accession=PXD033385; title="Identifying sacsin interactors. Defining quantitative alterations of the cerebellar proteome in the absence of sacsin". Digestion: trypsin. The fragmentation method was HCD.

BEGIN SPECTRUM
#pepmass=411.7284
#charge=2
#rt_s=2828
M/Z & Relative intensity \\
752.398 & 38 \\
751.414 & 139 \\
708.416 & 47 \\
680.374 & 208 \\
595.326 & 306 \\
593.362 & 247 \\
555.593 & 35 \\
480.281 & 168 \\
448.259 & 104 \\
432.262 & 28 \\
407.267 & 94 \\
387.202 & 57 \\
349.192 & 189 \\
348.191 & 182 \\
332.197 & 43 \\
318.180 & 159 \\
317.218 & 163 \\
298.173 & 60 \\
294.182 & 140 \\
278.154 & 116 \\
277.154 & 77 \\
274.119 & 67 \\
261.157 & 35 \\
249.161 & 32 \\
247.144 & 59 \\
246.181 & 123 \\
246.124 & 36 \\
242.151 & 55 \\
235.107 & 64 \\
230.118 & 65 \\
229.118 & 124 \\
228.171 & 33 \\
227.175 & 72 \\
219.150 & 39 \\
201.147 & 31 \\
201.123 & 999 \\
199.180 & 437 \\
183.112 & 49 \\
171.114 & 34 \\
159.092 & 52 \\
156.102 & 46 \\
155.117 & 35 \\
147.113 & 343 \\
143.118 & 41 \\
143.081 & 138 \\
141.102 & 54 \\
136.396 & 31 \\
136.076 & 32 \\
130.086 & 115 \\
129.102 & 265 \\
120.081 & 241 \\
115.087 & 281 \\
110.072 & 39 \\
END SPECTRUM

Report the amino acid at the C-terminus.
Lysine (K).

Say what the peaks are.
mz,ion
147.113,y_1+
294.182,y_2+
407.267,y_3+
680.374,y_5+
751.414,y_6+
143.081,b_2+
129.102,y_1-H2O+
130.086,y_1-NH3+
277.154,y_2-NH3+
115.087,a_2+
387.202,SWL internal
120.081,immonium F
159.092,immonium W

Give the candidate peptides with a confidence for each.
AASWLFK
Reliability: 99%

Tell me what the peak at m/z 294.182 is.
For m/z 294.182, the assignment is y_2+: the last 2 residues (FK), charge 1+.

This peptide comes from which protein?
Intermembrane lipid transfer protein VPS13D (VPS13D, Q5THJ4, Homo sapiens), residues 2669 to 2675; the same sequence is also encoded elsewhere (other genes: 1).

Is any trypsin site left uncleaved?
None.

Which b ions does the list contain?
b2.